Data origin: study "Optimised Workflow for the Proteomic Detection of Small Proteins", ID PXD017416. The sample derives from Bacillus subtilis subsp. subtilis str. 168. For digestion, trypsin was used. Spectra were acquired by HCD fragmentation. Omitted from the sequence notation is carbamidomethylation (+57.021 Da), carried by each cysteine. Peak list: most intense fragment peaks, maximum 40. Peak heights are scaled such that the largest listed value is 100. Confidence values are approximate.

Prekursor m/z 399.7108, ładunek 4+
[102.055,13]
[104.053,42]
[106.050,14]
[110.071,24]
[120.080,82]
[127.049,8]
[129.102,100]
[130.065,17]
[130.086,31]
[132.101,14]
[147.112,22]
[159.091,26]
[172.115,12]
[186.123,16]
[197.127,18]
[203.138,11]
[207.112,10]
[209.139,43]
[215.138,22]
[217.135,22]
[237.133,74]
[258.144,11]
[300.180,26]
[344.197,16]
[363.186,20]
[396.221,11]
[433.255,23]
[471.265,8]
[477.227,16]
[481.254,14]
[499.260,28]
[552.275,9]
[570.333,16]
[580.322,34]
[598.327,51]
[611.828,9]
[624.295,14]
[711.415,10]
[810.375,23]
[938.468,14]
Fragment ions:
  102.055 immonium E
  104.053 immonium M
  120.080 immonium F
  129.102 y1-H2O
  130.086 y1-NH3
  147.112 y1
  159.091 immonium W
  217.135 a2
  258.144 y2-H2O
  363.186 y3
  477.227 y4
  611.828 y10 2+
  624.295 y5
  810.375 y6
  938.468 y7
Peptide: MLEGKVKWFNSEK, secure, 99%
Molecular formula: C73H114N18O20S | Precursor error: -2.3 ppm | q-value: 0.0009 | Source protein: Cold shock protein CspB (cspB, P32081) | Residues: 1-13 | Protein's organism: Bacillus subtilis